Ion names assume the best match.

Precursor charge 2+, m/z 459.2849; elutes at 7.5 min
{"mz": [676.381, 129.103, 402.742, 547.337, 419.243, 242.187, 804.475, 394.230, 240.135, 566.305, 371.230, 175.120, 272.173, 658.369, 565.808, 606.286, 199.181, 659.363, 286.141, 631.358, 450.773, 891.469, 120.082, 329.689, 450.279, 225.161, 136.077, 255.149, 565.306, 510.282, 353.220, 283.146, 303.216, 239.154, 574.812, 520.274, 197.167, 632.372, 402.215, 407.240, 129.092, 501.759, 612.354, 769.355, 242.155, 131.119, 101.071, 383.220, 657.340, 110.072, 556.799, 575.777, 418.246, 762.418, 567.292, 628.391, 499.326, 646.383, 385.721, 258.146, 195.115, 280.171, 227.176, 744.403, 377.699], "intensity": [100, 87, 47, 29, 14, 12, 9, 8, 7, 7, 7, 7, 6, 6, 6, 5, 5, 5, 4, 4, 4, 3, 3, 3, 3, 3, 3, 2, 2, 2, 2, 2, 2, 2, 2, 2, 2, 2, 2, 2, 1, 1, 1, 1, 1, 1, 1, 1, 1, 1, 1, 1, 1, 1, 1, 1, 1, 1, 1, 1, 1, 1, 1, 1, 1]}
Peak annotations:
y1 +R: 175.120
y2 +P: 272.173
y3 +F: 419.243
y4 +K: 547.337
y5 +E: 676.381
y6 +K: 804.475
y6^2: 402.742
b2 +LK: 242.187
b3 +E: 371.230
b4 +K: 499.326
y2-NH3: 255.149
y3-NH3: 402.215
y5-H2O: 658.369
y5-H2O^2: 329.689
y6-NH3^2: 394.230
b2-NH3: 225.161
b3-H2O: 353.220
precursor-H2O^2: 450.279
precursor-NH3^2: 450.773
KE-H2O internal: 240.135
KE internal: 258.146
immonium F: 120.082
Top hit: LKEKFPR (prob. 99%)
Mass error: +6.3 ppm
Matched intensity: 61%
Cleavages seen: 6 of 6
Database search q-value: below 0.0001
Organism: Acididesulfobacillus acetoxydans
Precursor neutral mass: 916.555 Da
Residues the ladder does not order: none

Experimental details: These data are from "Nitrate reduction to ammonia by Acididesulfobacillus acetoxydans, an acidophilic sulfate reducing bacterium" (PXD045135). The sample was sourced from Acididesulfobacillus acetoxydans. The sample: strain: DSM 29876; material: cells; medium: anoxic basal medium with glycerol and yeast extract; time: mid-exponential phase; treatment: nitrate as electron acceptor (20 mM nitrate). Digestion enzyme: trypsin. Which instrument and fragmentation? Orbitrap Exploris 480 and HCD.